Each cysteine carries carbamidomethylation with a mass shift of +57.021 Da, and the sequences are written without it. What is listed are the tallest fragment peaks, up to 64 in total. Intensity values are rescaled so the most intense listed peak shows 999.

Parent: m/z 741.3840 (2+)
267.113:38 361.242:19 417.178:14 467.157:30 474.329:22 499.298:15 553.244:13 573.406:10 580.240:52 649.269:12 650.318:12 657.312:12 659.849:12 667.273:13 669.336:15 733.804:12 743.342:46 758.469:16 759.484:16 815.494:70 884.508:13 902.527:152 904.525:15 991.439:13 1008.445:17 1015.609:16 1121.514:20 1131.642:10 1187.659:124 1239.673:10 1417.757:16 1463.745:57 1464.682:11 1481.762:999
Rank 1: YMGDLSGGQVLK[hydroxyisobutyryl]K [0.90]
PTMs: hydroxyisobutyrylation on K12; Elemental formula: C65H108N16O21S; Monoisotopic mass: 1480.7596 Da; Error: -4.1 ppm; Intensity explained: 86%; Bonds covered: 8 of 12; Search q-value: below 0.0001; Source protein: Heme oxygenase 2 (Hmox2, O70252); Protein's organism: Mus musculus; Observed mass: 1480.753 Da; Order taken from the database: G3-D4, G8-V10, K12-K13
Matched peaks: 1481.76 -> precursor, 902.53 -> y8, 1187.66 -> y11, 815.49 -> y7, 580.24 -> b5, 267.11 -> a2, 467.16 -> b4, 474.33 -> y3, 1121.51 -> b11, 361.24 -> y2, 1008.45 -> b10, 1015.61 -> y9, 758.47 -> y6, 499.30 -> y9-H2O++, 417.18 -> int. MGDL, 667.27 -> b6, 884.51 -> y8-H2O, 659.85 -> y12++, 649.27 -> b6-H2O

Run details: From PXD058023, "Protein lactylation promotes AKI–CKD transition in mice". The sample is from Mus musculus. Sample conditions: material: kidney. The peptides result from digestion with trypsin. The mass spectrometer used for acquisition was timsTOF Pro. The peak lists were processed by MaxQuant, which moves fragments of known charge to their 1+ m/z.